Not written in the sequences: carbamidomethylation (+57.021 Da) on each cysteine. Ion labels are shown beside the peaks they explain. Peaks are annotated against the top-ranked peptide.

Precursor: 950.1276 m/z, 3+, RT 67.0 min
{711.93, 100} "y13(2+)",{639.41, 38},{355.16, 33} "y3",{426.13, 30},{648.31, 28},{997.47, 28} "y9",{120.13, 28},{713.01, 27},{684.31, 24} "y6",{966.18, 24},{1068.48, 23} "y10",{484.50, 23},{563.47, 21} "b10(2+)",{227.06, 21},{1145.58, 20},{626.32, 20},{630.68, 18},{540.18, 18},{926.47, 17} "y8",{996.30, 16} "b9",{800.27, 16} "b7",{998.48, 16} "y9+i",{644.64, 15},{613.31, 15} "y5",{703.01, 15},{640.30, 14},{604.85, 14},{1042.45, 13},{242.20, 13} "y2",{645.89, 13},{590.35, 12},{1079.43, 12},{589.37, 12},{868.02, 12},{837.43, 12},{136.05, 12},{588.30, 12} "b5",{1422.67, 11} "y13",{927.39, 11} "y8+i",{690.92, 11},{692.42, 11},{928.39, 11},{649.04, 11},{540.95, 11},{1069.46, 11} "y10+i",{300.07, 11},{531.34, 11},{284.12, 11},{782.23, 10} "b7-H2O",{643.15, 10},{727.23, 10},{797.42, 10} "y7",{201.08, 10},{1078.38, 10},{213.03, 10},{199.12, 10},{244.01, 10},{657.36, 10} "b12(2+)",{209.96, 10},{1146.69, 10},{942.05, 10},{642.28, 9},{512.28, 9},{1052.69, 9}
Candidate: FSSEHPDPVETSIPEQAAEIAEELSK[Label:13C(6)15N(2)] (confidence 99%)
Modified residues: a heavy SILAC label on K26
Molecular formula: C117[13C]6H190N28[15N]2O47
Monoisotopic mass: 2847.3542 Da
Precursor mass error: +2.4 ppm
Share of listed intensity explained: 38%
Cleavages seen: 14 of 25
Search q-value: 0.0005
From protein: Pre-mRNA-splicing factor ATP-dependent RNA helicase PRP43 (PRP43, P53131)
Position in protein: 7-32
Species: Saccharomyces cerevisiae
Measured neutral mass: 2847.361 Da
Order not shown by the fragments: F1-H5, P6-D7, P8-V9, T11-S12, P14-Q16, S25-K26

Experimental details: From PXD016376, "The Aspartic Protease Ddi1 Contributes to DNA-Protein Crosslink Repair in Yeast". The sample was prepared from Saccharomyces cerevisiae. Proteolysis: trypsin. Which instrument and fragmentation? Orbitrap Fusion and HCD. MS2 resolution: low (0.5 m/z tolerance).